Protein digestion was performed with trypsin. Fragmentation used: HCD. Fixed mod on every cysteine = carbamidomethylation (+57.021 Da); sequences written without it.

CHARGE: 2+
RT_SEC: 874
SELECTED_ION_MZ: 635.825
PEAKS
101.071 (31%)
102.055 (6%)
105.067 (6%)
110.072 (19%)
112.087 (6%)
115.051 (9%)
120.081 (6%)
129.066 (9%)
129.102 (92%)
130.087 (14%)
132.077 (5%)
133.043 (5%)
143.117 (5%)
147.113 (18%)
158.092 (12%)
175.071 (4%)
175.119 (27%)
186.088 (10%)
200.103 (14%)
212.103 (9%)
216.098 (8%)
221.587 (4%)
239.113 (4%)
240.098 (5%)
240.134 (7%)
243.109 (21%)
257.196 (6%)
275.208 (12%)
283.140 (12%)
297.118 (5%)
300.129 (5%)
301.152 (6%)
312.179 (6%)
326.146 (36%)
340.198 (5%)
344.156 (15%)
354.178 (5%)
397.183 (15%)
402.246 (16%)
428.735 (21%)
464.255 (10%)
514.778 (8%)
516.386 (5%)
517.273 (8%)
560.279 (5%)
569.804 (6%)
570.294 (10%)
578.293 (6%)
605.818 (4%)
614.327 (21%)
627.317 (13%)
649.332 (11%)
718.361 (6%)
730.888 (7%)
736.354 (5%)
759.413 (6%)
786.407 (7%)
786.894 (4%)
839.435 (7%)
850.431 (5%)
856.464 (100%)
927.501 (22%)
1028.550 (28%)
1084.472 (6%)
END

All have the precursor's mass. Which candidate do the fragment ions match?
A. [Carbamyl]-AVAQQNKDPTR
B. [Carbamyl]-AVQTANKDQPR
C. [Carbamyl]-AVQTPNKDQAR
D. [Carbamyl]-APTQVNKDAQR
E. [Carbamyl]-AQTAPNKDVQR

E: [Carbamyl]-AQTAPNKDVQR. b and y ions with a match: 2 for A, 2 for B, 2 for C, 3 for D and 13 for E.

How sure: 0.90
Peak labels: 101.071 (Q immonium) | 112.087 (R-NH3 immonium) | 115.051 (b1) | 158.092 (y1-NH3) | 175.119 (y1) | 212.103 (internal-PN) | 243.109 (b2) | 283.140 (internal-APN) | 301.152 (internal-QTA) | 326.146 (b3-H2O) | 340.198 (internal-PNK) | 344.156 (b3) | 397.183 (b4-H2O) | 402.246 (y3) | 428.735 (y7(2+)) | 464.255 (y8(2+)) | 514.778 (y9(2+)) | 517.273 (y4) | 569.804 (y10-H2O(2+)) | 570.294 (y10-NH3(2+)) | 627.317 (p-NH3(2+)) | 759.413 (y6) | 839.435 (y7-NH3) | 856.464 (y7) | 927.501 (y8) | 1028.550 (y9)